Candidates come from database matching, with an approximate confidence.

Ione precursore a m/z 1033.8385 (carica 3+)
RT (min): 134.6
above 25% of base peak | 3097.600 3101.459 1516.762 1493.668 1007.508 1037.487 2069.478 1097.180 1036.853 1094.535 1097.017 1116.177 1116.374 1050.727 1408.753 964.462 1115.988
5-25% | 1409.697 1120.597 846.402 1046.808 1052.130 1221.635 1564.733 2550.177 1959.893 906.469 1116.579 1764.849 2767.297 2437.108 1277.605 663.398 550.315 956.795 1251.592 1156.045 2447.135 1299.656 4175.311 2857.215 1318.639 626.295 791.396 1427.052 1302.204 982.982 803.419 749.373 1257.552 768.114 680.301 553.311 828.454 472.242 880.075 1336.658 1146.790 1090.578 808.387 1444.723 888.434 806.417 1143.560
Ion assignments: y7-H2O+ (888.434); y7+ (906.469); y8+ (1007.508); y9+ (1120.597); y10+ (1221.635); y11-H2O+ (1318.639); y11+ (1336.658); b13+ (1493.668); b14+ (1564.733)
Peptide call: DVDAAYM(ox)NKVELQAKADTLTDEINFLR
Assignment confidence: 90%
Theoretical neutral mass: 3098.5230 Da
Mass error: -9.5 ppm
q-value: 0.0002

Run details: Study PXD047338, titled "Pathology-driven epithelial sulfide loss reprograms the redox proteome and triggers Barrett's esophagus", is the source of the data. Species: Homo sapiens. The sample: material: esophageal biopsy. The proteins had been digested by trypsin. Data were collected on timsTOF Pro 2.